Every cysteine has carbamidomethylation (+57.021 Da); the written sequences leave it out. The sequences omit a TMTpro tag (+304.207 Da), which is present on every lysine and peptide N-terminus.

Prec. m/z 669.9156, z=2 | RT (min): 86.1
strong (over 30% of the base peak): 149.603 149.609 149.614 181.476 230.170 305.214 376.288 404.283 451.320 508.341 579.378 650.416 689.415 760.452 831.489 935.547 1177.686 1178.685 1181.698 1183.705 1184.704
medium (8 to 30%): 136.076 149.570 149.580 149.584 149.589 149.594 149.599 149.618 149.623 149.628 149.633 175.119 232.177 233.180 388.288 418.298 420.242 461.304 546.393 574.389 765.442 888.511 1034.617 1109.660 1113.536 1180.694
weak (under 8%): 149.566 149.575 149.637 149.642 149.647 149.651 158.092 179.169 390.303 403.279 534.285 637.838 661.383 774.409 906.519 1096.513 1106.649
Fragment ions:
  451.320 y1 +K
  508.341 y2 +G
  579.378 y3 +A
  650.416 y4 +A
  765.442 y5 +D
  935.547 y7 +GL
  404.283 b1 +V
  461.304 b2 +G
  574.389 b3 +L
  689.415 b4 +D
  760.452 b5 +A
  831.489 b6 +A
  888.511 b7 +G
  376.288 a1
  546.393 a3
  305.214 intact tag
Best candidate: VGLDAAGK [0.99]
Modifications: only the fixed ones; Molecular formula: C47[13C]14H105N11[15N]4O17; Theoretical neutral mass: 1337.8164 Da; Intensity explained: 41%; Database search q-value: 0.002; Precursor neutral mass: 1337.817 Da; Termini: one end was not made by the enzyme

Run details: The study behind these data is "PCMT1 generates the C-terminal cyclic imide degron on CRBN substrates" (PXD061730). The study's record names Homo sapiens and Mus musculus. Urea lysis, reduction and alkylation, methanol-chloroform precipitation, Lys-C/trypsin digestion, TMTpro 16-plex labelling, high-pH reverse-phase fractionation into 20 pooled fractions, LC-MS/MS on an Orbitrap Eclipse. The sample: run type: fraction series; material: hippocampus; tmt channels: wild type and Crbn knockout mice (4 each); fraction: 10. The protein sample was treated with trypsin for digestion. For these measurements the instrument was Orbitrap Eclipse and fragmentation was done by HCD.